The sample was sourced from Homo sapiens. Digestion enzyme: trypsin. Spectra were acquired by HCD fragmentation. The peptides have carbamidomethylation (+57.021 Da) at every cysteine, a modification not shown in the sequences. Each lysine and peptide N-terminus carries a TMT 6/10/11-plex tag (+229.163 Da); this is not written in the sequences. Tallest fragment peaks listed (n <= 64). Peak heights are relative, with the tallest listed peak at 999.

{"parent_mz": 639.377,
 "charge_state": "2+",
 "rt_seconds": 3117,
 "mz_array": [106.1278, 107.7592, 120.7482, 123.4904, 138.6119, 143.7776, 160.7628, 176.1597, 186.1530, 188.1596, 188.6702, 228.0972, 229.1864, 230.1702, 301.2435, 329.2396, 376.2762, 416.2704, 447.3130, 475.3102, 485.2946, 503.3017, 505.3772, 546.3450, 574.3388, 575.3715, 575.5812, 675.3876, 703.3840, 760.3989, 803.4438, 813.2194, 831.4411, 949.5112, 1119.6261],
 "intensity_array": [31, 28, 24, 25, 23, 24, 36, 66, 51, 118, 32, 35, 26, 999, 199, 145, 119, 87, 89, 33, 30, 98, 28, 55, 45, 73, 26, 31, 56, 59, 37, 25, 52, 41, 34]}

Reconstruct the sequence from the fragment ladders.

Charge 2+ and m/z 639.377 put the neutral mass of the precursor at 1276.739 Da.

y ladder as read from the C-terminus, with water plus a proton (19.018) as the base:
y1 376.2762: +357.2584 = K(+229.16)
y2 447.3130: +71.0368 = A
y ion 575.3715: +128.0585 = a gap that could be Q, or A + G
y ion 949.5112: +374.1397 = an open gap
From the final y ion to the full peptide (MH+): 328.24 = V with the terminal +229.16

Series: b; read from: N-terminus; start: a proton (1.007):
b1 329.2396: +328.2323 = V with the terminal +229.16
b2 416.2704: +87.0308 = S
b3 503.3017: +87.0313 = S
b4 574.3388: +71.0371 = A
b5 703.3840: +129.0452 = E
b6 760.3989: +57.0149 = G
b7 831.4411: +71.0422 = A
Gap from the last b ion to MH+ - H2O: 428.30 = a gap that could be A + K(+229.16)

The peptide in the match is VSSAEGAAK, at 1276.739 Da by calculation.

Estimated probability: 0.99
Marked peaks: 230.1702 intact tag, 301.2435 a1, 329.2396 b1, 376.2762 y1, 416.2704 b2, 447.3130 y2, 475.3102 a3, 485.2946 b3-H2O, 503.3017 b3, 546.3450 a4, 574.3388 b4, 575.3715 y4, 675.3876 a5, 703.3840 b5, 760.3989 b6, 803.4438 a7, 831.4411 b7, 949.5112 y8